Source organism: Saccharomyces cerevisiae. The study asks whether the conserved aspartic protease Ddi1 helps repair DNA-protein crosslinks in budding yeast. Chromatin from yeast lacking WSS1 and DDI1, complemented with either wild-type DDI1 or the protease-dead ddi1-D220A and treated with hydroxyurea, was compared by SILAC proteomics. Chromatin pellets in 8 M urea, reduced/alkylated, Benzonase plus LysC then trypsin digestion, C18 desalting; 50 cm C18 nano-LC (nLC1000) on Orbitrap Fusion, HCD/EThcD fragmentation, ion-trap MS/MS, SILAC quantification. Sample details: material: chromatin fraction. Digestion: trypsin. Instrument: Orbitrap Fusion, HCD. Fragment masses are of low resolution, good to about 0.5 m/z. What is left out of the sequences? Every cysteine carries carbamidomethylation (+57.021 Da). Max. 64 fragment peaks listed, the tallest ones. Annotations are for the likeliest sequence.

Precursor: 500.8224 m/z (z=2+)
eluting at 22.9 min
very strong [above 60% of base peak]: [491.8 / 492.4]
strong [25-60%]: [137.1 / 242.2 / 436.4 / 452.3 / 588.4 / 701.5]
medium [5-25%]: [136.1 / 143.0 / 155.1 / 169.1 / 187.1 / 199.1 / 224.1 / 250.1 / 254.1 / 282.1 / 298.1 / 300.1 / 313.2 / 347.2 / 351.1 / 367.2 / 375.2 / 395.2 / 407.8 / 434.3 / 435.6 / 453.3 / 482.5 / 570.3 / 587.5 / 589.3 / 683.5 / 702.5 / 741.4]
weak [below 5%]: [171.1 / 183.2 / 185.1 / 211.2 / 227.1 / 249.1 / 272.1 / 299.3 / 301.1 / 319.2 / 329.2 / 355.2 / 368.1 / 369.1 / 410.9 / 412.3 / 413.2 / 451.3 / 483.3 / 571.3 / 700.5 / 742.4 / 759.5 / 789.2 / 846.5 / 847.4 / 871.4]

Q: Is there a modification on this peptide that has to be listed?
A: Yes, the peptide is modified: a heavy SILAC label on K5 and a heavy SILAC label on K9.

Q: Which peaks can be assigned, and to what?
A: y1 (155.1), y2 (242.2), y3 (355.2), y4 (452.3), y5 (588.4), y6 (701.5), y6^2 (351.1), y7^2 (407.8), y8^2 (436.4), b2 (187.1), b3 (300.1), b4 (413.2), b7 (759.5), b8 (846.5), y1-H2O (137.1), y2-H2O (224.1), y4-H2O (434.3), y5-H2O (570.3), y6-H2O (683.5), b2-H2O (169.1), b3-H2O (282.1), b4-H2O (395.2), b7-H2O (741.4), a3 (272.1), parent-H2O^2 (491.8), y4 M+1 (453.3), y5 M+1 (589.3), y6 M+1 (702.5)

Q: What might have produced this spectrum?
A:
* EGIIK(+8.01)PISK(+8.01) (high)

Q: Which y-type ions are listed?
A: y1, y2, y3, y4, y5, y6, y7 and y8.

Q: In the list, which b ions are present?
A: b2, b3, b4, b7 and b8.